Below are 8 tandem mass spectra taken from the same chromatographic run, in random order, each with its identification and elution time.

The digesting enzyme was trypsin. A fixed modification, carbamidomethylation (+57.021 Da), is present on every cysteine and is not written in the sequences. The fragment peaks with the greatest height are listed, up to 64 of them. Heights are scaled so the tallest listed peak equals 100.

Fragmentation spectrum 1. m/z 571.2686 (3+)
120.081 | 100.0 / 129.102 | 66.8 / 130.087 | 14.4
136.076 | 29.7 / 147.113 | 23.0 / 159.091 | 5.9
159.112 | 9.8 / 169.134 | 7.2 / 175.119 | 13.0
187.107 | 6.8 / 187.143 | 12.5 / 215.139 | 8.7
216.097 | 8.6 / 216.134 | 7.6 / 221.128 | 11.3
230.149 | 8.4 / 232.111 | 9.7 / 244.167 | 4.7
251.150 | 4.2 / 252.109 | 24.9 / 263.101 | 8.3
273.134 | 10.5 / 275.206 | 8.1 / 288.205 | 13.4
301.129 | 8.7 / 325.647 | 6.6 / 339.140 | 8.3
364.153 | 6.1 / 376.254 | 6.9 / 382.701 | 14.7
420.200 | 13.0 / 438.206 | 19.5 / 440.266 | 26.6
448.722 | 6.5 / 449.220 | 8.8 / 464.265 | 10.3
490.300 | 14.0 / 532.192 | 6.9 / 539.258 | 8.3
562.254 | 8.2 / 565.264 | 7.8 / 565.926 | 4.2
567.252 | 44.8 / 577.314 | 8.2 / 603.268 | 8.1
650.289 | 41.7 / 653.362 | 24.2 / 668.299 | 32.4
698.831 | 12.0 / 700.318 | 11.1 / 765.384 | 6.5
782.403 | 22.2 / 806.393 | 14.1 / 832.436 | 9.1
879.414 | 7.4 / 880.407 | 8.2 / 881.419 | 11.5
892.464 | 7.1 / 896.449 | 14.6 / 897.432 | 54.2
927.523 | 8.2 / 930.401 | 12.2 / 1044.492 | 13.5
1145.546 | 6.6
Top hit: HNSVETFDEYNTKK 99%
Ions assigned:
- imm F, 120.081
- y1-H2O, 129.102
- y1-NH3, 130.087
- imm Y, 136.076
- y1, 147.113
- internal SV-CO, 159.112
- internal SV, 187.107
- internal NT, 216.097
- internal TK, 230.149
- b2, 252.109
- internal FD, 263.101
- y2, 275.206
- b6-H2O^2, 325.647
- b3, 339.140
- internal TFD, 364.153
- y3, 376.254
- y6-H2O^2, 382.701
- b4-H2O, 420.200
- b4, 438.206
- y7^2, 449.220
- y4, 490.300
- a5, 539.258
- prec-H2O^3, 565.264
- b5, 567.252
- b6-H2O, 650.289
- y5, 653.362
- b6, 668.299
- y6-NH3, 765.384
- y6, 782.403
- y7-H2O, 879.414
- y7-NH3, 880.407
- y7, 897.432
- b8, 930.401
- y8, 1044.492
- y9, 1145.546
Retention time: 28.7 min

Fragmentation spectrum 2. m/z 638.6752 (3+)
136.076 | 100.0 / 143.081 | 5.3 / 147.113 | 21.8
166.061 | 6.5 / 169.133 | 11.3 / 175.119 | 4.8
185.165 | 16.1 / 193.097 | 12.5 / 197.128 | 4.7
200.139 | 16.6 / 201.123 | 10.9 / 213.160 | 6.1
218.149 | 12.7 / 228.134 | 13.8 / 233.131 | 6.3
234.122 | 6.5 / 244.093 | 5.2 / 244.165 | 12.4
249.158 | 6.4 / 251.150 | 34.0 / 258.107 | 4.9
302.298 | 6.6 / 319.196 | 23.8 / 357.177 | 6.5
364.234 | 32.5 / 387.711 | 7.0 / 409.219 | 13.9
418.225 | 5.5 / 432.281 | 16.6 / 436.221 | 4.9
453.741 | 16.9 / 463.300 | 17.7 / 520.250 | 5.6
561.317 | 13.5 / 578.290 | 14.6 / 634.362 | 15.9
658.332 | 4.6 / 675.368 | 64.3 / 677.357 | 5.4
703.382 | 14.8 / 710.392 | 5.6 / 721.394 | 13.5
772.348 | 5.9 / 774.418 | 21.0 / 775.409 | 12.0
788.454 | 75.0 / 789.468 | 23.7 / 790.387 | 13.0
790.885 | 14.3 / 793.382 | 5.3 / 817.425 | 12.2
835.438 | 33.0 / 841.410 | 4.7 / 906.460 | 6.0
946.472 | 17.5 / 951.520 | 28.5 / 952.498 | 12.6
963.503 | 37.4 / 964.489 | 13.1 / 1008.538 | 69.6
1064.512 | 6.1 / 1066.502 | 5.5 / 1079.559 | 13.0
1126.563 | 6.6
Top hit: IHIVGGGSNAGYLNELTAK 99%
Ions assigned:
- imm Y, 136.076
- y1, 147.113
- internal IV-CO, 185.165
- y2-H2O, 200.139
- y2-NH3, 201.123
- internal IV, 213.160
- y2, 218.149
- internal LN, 228.134
- internal NE, 244.093
- b2, 251.150
- y3, 319.196
- internal LNE, 357.177
- b3, 364.234
- b9-H2O^2, 409.219
- b9^2, 418.225
- y4, 432.281
- b10^2, 453.741
- b4, 463.300
- y5, 561.317
- b7, 634.362
- y6-NH3, 658.332
- y6, 675.368
- b14^2, 677.357
- b8-H2O, 703.382
- b8, 721.394
- y7, 788.454
- b9-H2O, 817.425
- b9, 835.438
- b11-NH3, 946.472
- y8, 951.520
- b11, 963.503
- y9, 1008.538
- y10, 1079.559
- b12, 1126.563
Retention time: 76.4 min

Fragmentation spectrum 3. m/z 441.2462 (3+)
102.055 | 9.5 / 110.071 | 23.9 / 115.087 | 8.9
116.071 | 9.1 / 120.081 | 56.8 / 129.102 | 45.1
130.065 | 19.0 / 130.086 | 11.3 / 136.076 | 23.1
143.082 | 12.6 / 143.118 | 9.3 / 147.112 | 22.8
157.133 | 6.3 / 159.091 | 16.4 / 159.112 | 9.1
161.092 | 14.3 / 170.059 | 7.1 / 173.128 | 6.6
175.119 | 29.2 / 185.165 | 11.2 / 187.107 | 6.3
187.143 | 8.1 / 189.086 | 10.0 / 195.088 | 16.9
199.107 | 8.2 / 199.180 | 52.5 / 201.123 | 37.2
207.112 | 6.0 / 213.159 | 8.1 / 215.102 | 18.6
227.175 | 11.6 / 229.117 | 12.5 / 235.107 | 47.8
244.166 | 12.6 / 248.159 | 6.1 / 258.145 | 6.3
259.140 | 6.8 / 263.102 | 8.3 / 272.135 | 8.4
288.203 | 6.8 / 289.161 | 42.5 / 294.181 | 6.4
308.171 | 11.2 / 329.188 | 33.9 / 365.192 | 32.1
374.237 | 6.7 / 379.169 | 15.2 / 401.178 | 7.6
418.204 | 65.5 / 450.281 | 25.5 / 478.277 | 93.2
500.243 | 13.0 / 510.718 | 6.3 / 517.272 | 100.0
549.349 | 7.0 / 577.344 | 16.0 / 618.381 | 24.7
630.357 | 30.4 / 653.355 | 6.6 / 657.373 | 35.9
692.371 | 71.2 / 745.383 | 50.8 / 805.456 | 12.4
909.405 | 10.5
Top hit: HGIGVIDIVENR 95%
Ions assigned:
- imm E, 102.055
- imm H, 110.071
- y1, 175.119
- b2, 195.088
- y4^2, 259.140
- y2-NH3, 272.135
- y2, 289.161
- b3, 308.171
- b4, 365.192
- y3-NH3, 401.178
- y3, 418.204
- y4-NH3, 500.243
- y4, 517.272
- a6, 549.349
- b6, 577.344
- y5, 630.357
- b7, 692.371
- y6, 745.383
- b8, 805.456
Retention time: 77.2 min

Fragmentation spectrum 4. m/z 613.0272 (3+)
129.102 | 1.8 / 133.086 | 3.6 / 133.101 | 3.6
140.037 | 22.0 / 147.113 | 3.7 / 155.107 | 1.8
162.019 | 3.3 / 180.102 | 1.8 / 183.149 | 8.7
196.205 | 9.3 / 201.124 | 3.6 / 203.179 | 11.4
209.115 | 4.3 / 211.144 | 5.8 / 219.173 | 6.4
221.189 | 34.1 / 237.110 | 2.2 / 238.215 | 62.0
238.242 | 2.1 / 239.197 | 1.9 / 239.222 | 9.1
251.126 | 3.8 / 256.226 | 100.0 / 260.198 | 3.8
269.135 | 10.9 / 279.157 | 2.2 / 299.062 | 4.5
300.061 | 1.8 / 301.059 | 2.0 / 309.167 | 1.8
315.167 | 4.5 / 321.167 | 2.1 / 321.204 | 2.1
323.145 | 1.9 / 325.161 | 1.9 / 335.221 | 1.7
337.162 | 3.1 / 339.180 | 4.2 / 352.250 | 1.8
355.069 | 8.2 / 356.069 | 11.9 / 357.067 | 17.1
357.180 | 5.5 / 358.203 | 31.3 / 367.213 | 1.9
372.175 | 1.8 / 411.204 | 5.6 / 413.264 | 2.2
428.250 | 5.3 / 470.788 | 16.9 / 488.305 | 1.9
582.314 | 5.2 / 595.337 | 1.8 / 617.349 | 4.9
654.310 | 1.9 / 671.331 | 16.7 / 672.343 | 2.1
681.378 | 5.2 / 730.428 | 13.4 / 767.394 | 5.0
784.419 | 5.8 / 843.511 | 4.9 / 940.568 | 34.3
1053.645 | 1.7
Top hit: ISNIQDILPLLEEVLK 99%
Ions assigned:
- y1-H2O, 129.102
- y1, 147.113
- b2, 201.124
- y2, 260.198
- b3, 315.167
- internal LEE, 372.175
- y7-H2O^2, 413.264
- b4, 428.250
- y8^2, 470.788
- y4, 488.305
- internal PLLEE, 582.314
- y5, 617.349
- b6-NH3, 654.310
- b6, 671.331
- internal PLLEEV, 681.378
- y6, 730.428
- b7-NH3, 767.394
- b7, 784.419
- y7, 843.511
- y8, 940.568
- y9, 1053.645
Retention time: 120.5 min

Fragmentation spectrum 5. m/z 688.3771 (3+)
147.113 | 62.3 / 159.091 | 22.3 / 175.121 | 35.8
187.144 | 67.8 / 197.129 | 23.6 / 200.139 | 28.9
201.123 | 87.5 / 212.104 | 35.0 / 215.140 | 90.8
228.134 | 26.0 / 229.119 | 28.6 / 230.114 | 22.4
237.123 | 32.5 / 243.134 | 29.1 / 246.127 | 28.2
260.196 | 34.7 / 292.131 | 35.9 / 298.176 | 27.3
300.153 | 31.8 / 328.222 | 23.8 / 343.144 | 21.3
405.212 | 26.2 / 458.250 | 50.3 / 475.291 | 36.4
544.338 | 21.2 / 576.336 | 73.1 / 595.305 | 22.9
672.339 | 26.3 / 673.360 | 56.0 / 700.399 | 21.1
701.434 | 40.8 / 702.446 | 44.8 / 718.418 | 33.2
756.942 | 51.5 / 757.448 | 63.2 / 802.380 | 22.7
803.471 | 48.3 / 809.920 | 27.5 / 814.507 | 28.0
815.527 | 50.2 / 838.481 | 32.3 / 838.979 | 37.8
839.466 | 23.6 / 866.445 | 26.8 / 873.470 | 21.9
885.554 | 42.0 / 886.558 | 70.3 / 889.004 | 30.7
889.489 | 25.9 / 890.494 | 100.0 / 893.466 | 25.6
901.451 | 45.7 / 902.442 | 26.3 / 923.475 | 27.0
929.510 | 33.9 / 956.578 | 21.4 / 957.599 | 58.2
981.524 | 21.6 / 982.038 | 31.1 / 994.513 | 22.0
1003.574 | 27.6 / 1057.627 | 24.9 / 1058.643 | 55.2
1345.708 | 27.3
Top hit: TLLYQVPGGMLSNLTSQLK 99%
Ions assigned:
- y1, 147.113
- a2, 187.144
- b2-H2O, 197.129
- internal PGG, 212.104
- b2, 215.140
- y2, 260.196
- b3, 328.222
- internal PGGM, 343.144
- internal LYQ, 405.212
- y4, 475.291
- y5, 576.336
- y13^2, 673.360
- b6-H2O, 700.399
- b6, 718.418
- y7, 803.471
- y8-NH3, 873.470
- y8, 890.494
- b9, 929.510
- y18^2, 981.524
- y9, 1003.574
- y13, 1345.708
Retention time: 110.1 min

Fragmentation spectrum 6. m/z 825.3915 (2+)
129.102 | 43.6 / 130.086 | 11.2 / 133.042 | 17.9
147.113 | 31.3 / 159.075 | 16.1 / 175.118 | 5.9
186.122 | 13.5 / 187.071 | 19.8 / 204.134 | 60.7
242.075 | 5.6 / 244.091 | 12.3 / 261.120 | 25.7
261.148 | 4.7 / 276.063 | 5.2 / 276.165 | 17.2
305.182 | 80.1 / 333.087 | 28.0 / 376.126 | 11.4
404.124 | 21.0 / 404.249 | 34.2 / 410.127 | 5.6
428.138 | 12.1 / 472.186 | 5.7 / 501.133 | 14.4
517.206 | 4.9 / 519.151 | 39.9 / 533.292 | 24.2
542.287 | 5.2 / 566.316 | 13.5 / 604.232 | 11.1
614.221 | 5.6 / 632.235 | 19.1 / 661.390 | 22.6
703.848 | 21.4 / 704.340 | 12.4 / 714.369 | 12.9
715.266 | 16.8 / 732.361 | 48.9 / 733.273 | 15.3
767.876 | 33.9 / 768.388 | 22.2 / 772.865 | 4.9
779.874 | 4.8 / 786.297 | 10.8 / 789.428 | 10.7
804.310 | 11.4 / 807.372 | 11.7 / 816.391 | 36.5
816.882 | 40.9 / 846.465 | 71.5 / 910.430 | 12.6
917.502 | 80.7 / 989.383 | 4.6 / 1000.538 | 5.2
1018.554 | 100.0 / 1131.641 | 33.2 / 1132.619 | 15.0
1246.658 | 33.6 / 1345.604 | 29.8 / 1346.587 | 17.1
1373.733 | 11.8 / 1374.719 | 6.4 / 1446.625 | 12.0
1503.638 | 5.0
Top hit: DAGCDLTAGQKEVTGK 99%
Ions assigned:
- y1-H2O, 129.102
- y1-NH3, 130.086
- imm C(cam), 133.042
- y1, 147.113
- a2, 159.075
- y2-H2O, 186.122
- b2, 187.071
- y2, 204.134
- b3, 244.091
- internal CD, 276.063
- y3, 305.182
- internal GCD, 333.087
- a4, 376.126
- b4, 404.124
- y4, 404.249
- b5-H2O, 501.133
- b5, 519.151
- y5, 533.292
- y11^2, 566.316
- b6-H2O, 614.221
- b6, 632.235
- y6, 661.390
- y13^2, 703.848
- b7-H2O, 715.266
- y14^2, 732.361
- b7, 733.273
- y15^2, 767.876
- b8-H2O, 786.297
- b8, 804.310
- prec-H2O^2, 816.391
- prec-NH3^2, 816.882
- y8, 846.465
- y9, 917.502
- b10, 989.383
- y10-H2O, 1000.538
- y10, 1018.554
- y11, 1131.641
- y12, 1246.658
- b13, 1345.604
- b14, 1446.625
Retention time: 39.0 min

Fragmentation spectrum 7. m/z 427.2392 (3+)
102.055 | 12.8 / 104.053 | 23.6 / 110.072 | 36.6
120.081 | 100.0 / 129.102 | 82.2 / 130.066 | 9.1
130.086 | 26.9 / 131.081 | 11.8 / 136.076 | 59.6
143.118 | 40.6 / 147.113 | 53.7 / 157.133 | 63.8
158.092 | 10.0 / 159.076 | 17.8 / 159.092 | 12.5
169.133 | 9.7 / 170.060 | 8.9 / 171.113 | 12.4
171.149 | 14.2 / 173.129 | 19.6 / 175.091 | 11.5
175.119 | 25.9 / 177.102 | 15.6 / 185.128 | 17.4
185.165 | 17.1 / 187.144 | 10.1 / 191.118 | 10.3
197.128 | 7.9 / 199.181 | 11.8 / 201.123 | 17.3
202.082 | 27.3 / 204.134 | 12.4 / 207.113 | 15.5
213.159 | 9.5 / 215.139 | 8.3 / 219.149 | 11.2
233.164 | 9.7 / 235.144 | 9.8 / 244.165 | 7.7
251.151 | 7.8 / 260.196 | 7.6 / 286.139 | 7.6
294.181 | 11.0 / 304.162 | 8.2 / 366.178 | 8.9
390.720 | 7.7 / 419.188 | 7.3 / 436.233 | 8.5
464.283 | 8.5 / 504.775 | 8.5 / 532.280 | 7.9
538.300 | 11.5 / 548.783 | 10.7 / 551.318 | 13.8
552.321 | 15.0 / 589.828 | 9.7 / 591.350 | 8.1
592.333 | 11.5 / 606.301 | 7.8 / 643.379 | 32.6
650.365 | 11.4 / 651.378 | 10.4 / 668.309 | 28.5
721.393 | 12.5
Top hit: TGIDIHPGATIGK 99%
Ions assigned:
- imm H, 110.072
- y1-H2O, 129.102
- y1-NH3, 130.086
- a2, 131.081
- y1, 147.113
- b2, 159.076
- y4-NH3^2, 201.123
- y2, 204.134
- a3, 244.165
- internal GID, 286.139
- internal DIH, 366.178
- y8^2, 390.720
- y10^2, 504.775
- y11-H2O^2, 552.321
- y12^2, 589.828
- y7, 643.379
Retention time: 50.8 min

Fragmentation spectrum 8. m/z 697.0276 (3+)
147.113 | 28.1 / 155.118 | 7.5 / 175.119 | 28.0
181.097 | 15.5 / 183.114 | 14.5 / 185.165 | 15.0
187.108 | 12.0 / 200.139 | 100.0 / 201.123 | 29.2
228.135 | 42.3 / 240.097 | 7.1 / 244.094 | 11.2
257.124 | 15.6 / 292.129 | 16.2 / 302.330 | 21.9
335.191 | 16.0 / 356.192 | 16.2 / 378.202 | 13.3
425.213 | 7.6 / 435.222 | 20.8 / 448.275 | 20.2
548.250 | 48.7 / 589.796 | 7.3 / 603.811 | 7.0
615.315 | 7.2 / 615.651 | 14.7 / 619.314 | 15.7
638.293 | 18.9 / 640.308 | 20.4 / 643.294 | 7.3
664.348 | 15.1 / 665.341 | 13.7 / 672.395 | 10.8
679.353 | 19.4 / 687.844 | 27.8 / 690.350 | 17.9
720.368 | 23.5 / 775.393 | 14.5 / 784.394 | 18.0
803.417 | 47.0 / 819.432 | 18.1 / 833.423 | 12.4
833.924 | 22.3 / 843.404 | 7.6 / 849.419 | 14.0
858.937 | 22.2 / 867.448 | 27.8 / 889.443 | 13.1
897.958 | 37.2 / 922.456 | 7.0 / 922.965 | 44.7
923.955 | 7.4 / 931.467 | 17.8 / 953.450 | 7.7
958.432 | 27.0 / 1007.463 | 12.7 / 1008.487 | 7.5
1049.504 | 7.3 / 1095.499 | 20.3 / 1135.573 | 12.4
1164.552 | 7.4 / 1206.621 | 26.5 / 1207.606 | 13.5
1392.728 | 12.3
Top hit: NIQQGGVSVADEKVTDISTK 99%
Ions assigned:
- y1, 147.113
- internal VT-H2O, 183.114
- internal VS, 187.108
- a2, 200.139
- internal VT, 201.123
- b2, 228.135
- internal QQ, 257.124
- y3, 335.191
- b3, 356.192
- y4, 448.275
- y11^2, 603.811
- y6, 664.348
- b7-H2O, 679.353
- b8, 784.394
- y16^2, 803.417
- y17-NH3^2, 858.937
- y17^2, 867.448
- y18-H2O^2, 922.456
- y18-NH3^2, 922.965
- y18^2, 931.467
- y10, 1135.573
- y11, 1206.621
- y13, 1392.728
Retention time: 58.4 min